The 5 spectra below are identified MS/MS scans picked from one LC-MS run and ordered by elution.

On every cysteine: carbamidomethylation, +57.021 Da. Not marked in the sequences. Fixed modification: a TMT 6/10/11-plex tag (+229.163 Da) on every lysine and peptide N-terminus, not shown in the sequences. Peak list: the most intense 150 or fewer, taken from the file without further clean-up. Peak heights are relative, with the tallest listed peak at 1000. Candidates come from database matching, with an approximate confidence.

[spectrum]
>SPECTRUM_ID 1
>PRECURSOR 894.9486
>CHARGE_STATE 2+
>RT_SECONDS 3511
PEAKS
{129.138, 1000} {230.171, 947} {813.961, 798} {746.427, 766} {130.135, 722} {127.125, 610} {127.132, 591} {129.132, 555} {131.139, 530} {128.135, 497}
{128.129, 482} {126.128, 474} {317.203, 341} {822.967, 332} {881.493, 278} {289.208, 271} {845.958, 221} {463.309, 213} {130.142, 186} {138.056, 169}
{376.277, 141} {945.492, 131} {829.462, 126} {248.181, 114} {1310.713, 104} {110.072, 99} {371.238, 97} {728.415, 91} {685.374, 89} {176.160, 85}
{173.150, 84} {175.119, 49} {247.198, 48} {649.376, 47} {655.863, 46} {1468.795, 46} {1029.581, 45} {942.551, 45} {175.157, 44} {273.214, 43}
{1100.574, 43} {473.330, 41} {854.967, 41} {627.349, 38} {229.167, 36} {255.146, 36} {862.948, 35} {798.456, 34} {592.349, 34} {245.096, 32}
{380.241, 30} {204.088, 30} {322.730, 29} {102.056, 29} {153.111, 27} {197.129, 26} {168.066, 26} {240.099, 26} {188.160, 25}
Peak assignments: [(376.277, "y(1)"), (463.309, "y(2)"), (592.349, "y(3)"), (649.376, "y(4)"), (746.427, "y(5)"), (317.203, "b(1)"), (728.415, "y(5)-18"), (829.462, "y(6)-98"), (942.551, "y(7)-98"), (1029.581, "y(8)-98"), (685.374, "b(5)-64"), (798.456, "b(6)-64"), (945.492, "b(7)-98"), (289.208, "a(1)"), (845.958, "precursor-98^2"), (862.948, "precursor-64^2"), (102.056, "imm. E"), (230.171, "whole tag"), (126.128, "reporter ion"), (127.125, "reporter ion"), (127.132, "reporter ion"), (128.129, "reporter ion"), (128.135, "reporter ion"), (129.132, "reporter ion"), (129.138, "reporter ion"), (130.135, "reporter ion"), (130.142, "reporter ion"), (131.139, "reporter ion")]
Candidate: SPM(+15.99)TSLT(+79.97)PGESK, 98%
Mods: oxidation on M3 and phosphorylation on T7 | Precursor mass error: +2.5 ppm | Matched intensity: 76%

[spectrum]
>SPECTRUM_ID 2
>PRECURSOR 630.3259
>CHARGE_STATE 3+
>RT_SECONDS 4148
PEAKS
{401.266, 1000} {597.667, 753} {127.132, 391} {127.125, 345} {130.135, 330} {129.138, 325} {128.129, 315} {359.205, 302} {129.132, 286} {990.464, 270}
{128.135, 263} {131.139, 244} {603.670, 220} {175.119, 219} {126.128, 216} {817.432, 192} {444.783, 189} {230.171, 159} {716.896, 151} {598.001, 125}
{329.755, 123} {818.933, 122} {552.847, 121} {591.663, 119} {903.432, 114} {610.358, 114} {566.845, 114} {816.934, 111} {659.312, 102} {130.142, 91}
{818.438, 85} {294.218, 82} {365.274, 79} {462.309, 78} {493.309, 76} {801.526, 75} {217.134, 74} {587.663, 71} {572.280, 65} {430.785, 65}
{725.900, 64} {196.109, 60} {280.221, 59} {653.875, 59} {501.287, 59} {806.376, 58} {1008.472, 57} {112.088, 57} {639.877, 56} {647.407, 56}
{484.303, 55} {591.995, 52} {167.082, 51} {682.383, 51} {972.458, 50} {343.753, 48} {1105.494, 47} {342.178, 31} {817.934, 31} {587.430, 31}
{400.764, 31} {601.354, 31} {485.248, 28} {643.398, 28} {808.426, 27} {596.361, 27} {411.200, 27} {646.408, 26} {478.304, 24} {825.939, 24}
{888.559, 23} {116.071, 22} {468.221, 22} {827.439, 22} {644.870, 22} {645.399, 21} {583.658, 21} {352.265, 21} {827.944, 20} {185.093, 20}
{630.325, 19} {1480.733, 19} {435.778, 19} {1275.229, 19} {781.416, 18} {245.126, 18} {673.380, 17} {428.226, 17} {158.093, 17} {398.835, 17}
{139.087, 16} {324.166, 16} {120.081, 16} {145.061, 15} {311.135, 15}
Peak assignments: [(175.119, "y(1)"), (359.205, "y(3)"), (587.430, "b(1)"), (294.218, "b(1)^2"), (343.753, "b(2)^2"), (801.526, "b(3)"), (401.266, "b(3)^2"), (888.559, "b(4)"), (444.783, "b(4)^2"), (493.309, "b(5)^2"), (566.845, "b(6)^2"), (610.358, "b(7)^2"), (653.875, "b(8)^2"), (682.383, "b(9)^2"), (158.093, "y(1)-17"), (245.126, "y(2)-17"), (342.178, "y(3)-17"), (428.226, "y(4)-98"), (485.248, "y(5)-98"), (572.280, "y(6)-98"), (659.312, "y(7)-98"), (806.376, "y(8)-98"), (903.432, "y(9)-98"), (990.464, "y(10)-98"), (1105.494, "y(11)-98"), (435.778, "b(4)-18^2"), (484.303, "b(5)-18^2"), (601.354, "b(7)-18^2"), (644.870, "b(8)-18^2"), (673.380, "b(9)-18^2"), (716.896, "b(10)-98^2"), (597.667, "precursor-98^3"), (630.325, "precursor^3"), (145.061, "SG internal"), (167.082, "SP-18 internal"), (185.093, "SP internal"), (112.088, "imm. R-17"), (120.081, "imm. F"), (230.171, "whole tag"), (126.128, "reporter ion"), (127.125, "reporter ion"), (127.132, "reporter ion"), (128.129, "reporter ion"), (128.135, "reporter ion"), (129.132, "reporter ion"), (129.138, "reporter ion"), (130.135, "reporter ion"), (130.142, "reporter ion"), (131.139, "reporter ion"), (598.001, "precursor-98^3+i")]
Candidate: KVDSPFSSGS(+79.97)PSR, 95%
Mods: phosphorylation on S10 | Precursor mass error: +3.2 ppm | Matched intensity: 75%

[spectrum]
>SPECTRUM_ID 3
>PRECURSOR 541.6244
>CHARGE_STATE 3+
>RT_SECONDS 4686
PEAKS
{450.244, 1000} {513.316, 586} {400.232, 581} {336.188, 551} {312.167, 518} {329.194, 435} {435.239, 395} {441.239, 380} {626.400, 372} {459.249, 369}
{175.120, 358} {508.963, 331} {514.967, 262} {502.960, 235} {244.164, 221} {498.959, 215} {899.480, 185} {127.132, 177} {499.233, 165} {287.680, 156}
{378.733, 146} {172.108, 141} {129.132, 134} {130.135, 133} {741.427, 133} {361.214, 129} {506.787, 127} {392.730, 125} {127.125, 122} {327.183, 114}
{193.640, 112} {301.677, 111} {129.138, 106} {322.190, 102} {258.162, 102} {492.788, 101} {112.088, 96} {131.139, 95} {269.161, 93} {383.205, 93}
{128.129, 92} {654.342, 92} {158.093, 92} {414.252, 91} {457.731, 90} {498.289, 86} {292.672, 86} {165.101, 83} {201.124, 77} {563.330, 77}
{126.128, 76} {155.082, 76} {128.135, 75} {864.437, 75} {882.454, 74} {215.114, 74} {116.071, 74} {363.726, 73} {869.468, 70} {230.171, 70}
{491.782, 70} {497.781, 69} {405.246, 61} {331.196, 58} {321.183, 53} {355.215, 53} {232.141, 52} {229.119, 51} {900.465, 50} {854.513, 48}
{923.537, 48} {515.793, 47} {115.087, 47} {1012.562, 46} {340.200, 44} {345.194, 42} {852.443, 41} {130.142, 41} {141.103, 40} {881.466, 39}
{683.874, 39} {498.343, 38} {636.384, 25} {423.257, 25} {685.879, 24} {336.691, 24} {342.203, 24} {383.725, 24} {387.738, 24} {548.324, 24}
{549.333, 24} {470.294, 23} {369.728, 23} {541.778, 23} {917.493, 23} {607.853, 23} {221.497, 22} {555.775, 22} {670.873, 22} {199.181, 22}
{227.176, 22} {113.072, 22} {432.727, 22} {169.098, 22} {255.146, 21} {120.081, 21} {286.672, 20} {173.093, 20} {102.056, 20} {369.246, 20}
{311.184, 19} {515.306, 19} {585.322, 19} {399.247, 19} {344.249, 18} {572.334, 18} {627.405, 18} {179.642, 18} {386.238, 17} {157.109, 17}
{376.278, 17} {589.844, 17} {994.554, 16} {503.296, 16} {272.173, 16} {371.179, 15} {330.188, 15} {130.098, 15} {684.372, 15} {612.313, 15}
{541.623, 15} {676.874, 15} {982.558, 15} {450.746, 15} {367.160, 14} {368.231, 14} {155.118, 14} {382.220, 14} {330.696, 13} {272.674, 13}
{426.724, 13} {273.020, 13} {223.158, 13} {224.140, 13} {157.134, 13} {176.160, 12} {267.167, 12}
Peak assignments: [(175.120, "y(1)"), (232.141, "y(2)"), (329.194, "y(3)"), (165.101, "y(3)^2"), (400.232, "y(4)"), (513.316, "y(5)"), (626.400, "y(6)"), (741.427, "y(7)"), (854.513, "y(8)"), (193.640, "b(1)^2"), (258.162, "b(2)^2"), (301.677, "b(3)^2"), (499.233, "b(6)^2"), (555.775, "b(7)^2"), (612.313, "b(8)^2"), (157.109, "y(1)-18"), (158.093, "y(1)-17"), (215.114, "y(2)-17"), (311.184, "y(3)-18"), (312.167, "y(3)-17"), (382.220, "y(4)-18"), (383.205, "y(4)-17"), (923.537, "y(9)-98"), (498.289, "b(2)-17"), (585.322, "b(3)-17"), (292.672, "b(3)-18^2"), (336.188, "b(4)-98^2"), (392.730, "b(5)-98^2"), (899.480, "b(6)-98"), (450.244, "b(6)-98^2"), (1012.562, "b(7)-98"), (506.787, "b(7)-98^2"), (563.330, "b(8)-98^2"), (508.963, "precursor-98^3"), (541.623, "precursor^3"), (141.103, "AP-28 internal"), (155.082, "PG internal"), (169.098, "AP internal"), (199.181, "IL-28 internal"), (201.124, "LD-28 internal"), (227.176, "IL internal"), (229.119, "LD internal"), (342.203, "LDI internal"), (102.056, "imm. E"), (112.088, "imm. R-17"), (230.171, "whole tag"), (126.128, "reporter ion"), (127.125, "reporter ion"), (127.132, "reporter ion"), (128.129, "reporter ion"), (128.135, "reporter ion"), (129.132, "reporter ion"), (129.138, "reporter ion"), (130.135, "reporter ion"), (130.142, "reporter ion"), (131.139, "reporter ion"), (336.691, "b(4)-98^2+i"), (450.746, "b(6)-98^2+i"), (627.405, "y(6)+i")]
Candidate: RESS(+79.97)LDILAPGR, 95%
Mods: phosphorylation on S4 | Precursor mass error: +7.5 ppm | Matched intensity: 61%

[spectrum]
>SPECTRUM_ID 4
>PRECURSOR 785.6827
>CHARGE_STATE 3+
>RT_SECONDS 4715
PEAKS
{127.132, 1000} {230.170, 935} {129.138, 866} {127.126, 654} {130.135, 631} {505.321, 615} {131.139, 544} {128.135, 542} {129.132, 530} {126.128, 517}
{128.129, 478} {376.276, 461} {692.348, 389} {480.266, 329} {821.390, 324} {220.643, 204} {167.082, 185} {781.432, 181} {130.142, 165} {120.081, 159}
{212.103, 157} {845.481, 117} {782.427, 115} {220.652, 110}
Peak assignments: [(376.276, "y(1)"), (505.321, "y(2)"), (781.432, "y(4)"), (480.266, "b(2)"), (692.348, "b(4)"), (821.390, "b(5)"), (212.103, "PN internal"), (120.081, "imm. F"), (230.170, "whole tag"), (126.128, "reporter ion"), (127.126, "reporter ion"), (127.132, "reporter ion"), (128.129, "reporter ion"), (128.135, "reporter ion"), (129.132, "reporter ion"), (129.138, "reporter ion"), (130.135, "reporter ion"), (130.142, "reporter ion"), (131.139, "reporter ion")]
Candidate: YSPDEM(+15.99)NNS(+79.97)PNFEEK, 90%
Mods: oxidation on M6 and phosphorylation on S9 | Precursor mass error: +3.5 ppm | Matched intensity: 93%

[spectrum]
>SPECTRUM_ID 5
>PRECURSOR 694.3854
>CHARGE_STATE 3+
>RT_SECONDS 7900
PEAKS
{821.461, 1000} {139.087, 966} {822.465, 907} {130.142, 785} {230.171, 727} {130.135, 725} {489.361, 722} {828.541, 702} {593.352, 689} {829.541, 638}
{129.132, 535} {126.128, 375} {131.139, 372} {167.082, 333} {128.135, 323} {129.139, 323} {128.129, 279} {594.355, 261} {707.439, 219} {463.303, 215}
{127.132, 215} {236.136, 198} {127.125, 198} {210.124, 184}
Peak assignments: [(489.361, "y(2)"), (828.541, "y(5)"), (463.303, "y(6)^2"), (593.352, "b(3)"), (821.461, "b(5)"), (230.171, "whole tag"), (126.128, "reporter ion"), (127.125, "reporter ion"), (127.132, "reporter ion"), (128.129, "reporter ion"), (128.135, "reporter ion"), (129.132, "reporter ion"), (129.139, "reporter ion"), (130.135, "reporter ion"), (130.142, "reporter ion"), (131.139, "reporter ion"), (594.355, "b(3)+i"), (822.465, "b(5)+i"), (829.541, "y(5)+i")]
Candidate: YSLIDPAS(+79.97)PPELLK, 90%
Mods: phosphorylation on S8 | Precursor mass error: +3.9 ppm | Matched intensity: 84%

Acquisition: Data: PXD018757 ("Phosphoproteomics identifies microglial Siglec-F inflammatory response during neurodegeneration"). Source organism: Mus musculus. Sample details: method: TMT labelled, phosphopeptide enrichment, LC-MS/MS. Digestion protease: trypsin. Fragmentation used: HCD.